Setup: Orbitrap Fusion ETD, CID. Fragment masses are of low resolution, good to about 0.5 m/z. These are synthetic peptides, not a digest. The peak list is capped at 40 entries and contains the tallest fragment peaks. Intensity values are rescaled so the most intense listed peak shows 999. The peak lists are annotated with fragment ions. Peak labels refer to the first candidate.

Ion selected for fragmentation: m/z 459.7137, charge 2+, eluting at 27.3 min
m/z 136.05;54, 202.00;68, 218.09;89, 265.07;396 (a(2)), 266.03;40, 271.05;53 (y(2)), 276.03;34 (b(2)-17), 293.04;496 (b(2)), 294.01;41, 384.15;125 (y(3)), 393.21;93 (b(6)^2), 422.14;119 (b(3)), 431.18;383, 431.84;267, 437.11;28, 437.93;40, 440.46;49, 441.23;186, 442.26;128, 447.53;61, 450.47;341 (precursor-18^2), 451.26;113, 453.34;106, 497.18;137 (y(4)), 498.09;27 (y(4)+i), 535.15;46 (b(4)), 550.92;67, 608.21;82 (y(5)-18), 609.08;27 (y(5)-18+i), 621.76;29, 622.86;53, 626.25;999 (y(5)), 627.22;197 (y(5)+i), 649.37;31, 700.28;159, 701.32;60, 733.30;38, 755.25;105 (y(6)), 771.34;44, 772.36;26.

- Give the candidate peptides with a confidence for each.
  YEEILHD, high, 98%